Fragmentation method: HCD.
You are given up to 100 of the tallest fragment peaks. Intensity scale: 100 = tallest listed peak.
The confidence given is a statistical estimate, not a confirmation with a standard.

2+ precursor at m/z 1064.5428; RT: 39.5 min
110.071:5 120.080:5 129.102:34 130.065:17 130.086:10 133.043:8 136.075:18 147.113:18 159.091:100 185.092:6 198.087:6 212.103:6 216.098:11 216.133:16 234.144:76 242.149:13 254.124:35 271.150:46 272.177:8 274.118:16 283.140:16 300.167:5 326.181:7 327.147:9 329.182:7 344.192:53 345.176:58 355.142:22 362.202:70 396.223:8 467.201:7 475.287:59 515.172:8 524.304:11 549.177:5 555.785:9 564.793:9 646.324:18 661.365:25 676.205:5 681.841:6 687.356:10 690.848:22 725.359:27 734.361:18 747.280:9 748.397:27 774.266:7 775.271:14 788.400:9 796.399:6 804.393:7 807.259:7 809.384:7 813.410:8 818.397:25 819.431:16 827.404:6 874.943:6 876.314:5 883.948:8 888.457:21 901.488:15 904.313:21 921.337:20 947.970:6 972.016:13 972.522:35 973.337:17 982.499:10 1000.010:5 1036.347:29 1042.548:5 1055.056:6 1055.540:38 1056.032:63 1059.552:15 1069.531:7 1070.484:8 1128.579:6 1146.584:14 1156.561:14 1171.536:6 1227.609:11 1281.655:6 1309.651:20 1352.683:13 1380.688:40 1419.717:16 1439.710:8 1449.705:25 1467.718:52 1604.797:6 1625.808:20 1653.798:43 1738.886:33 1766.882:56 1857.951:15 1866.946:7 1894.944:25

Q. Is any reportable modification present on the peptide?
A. No, nothing to report.

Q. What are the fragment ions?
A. y1-H2O at 129.102, y1-NH3 at 130.086, Y immonium at 136.075, y1 at 147.113, W immonium at 159.091, int QS-H2O at 198.087, int QS at 216.098, y2-H2O at 216.133, y2 at 234.144, int IQ at 242.149, b2-NH3 at 254.124, b2 at 271.150, int SW at 274.118, int IQS at 329.182, y3-H2O at 344.192, y3-NH3 at 345.176, y3 at 362.202, y4 at 475.287, b11-H2O++ at 564.793, b12-H2O++ at 646.324, y5 at 661.365, b13-H2O++ at 681.841, b6 at 687.356, b13++ at 690.848, b14-H2O++ at 725.359, b14++ at 734.361, y6 at 748.397, b7 at 788.400, b15-H2O++ at 818.397, y7 at 819.431, b15++ at 827.404, b16-H2O++ at 874.943, b16++ at 883.948, b8 at 901.488, b17++ at 947.970, b9 at 972.522, y8 at 982.499, parent-H2O++ at 1055.540, parent-NH3++ at 1056.032, b10 at 1059.552, y9 at 1069.531, b11-H2O at 1128.579, b11 at 1146.584, y10 at 1156.561, y11 at 1227.609, a12 at 1281.655, b12 at 1309.651, b13 at 1380.688, b14-H2O at 1449.705, b14 at 1467.718, y14 at 1604.797, a15 at 1625.808, b15 at 1653.798, a16 at 1738.886, b16 at 1766.882, a17 at 1866.946, b17 at 1894.944

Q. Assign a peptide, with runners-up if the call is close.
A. NRPGVYTLASSYASWIQSK, 99%